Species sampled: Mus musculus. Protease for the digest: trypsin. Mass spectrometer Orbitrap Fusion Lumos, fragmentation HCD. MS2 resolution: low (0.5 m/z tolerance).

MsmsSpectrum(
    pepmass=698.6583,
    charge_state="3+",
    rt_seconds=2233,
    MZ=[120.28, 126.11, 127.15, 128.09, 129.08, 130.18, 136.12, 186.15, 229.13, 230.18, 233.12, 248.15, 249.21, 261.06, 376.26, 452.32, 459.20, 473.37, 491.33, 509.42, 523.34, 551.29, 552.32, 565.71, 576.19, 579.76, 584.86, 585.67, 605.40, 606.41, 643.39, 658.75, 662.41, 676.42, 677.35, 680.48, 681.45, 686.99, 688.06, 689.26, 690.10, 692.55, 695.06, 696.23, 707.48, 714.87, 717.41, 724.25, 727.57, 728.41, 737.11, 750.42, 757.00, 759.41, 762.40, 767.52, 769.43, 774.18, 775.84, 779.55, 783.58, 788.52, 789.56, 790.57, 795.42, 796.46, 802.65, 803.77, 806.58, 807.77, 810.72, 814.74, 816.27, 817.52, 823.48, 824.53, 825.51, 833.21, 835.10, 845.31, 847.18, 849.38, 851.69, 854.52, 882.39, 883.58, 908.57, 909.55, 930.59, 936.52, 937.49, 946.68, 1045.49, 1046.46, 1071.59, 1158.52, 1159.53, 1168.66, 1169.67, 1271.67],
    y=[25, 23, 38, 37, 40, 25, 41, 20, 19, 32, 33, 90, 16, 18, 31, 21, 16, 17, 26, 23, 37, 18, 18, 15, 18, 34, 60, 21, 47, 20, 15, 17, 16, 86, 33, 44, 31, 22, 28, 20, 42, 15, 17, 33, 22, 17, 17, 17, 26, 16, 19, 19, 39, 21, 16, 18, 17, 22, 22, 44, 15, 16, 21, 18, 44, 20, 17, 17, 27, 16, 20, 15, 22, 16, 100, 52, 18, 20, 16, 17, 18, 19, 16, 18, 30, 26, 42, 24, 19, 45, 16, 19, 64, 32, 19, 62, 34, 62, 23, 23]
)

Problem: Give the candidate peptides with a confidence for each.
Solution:
#1 DPNDHTVCYLLFANQSEK	0.99

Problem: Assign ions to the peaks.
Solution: [(120.28, "Imm-F"), (136.12, "Imm-Y"), (491.33, "y4"), (523.34, "b9(2+)"), (551.29, "a5"), (579.76, "b10(2+)"), (605.40, "y5"), (606.41, "y5 iso1"), (658.75, "y11(2+)"), (676.42, "y6"), (677.35, "y6 iso1"), (680.48, "b6"), (762.40, "b7-NH3"), (779.55, "b7"), (802.65, "b14(2+)"), (823.48, "y7"), (824.53, "y7 iso1"), (882.39, "b8"), (936.52, "y8"), (937.49, "y8 iso1"), (1045.49, "b9"), (1046.46, "b9 iso1"), (1158.52, "b10"), (1159.53, "b10 iso1"), (1271.67, "b11")]

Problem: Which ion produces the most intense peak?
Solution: You are looking at y7 at m/z 823.48, which corresponds to the last 7 residues (FANQSEK), charge 1+.

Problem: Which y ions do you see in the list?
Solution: y4, y5, y6, y7, y8 and y11.

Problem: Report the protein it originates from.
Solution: NADH-cytochrome b5 reductase 3 (Cyb5r3, Q9DCN2), residues 197 to 214.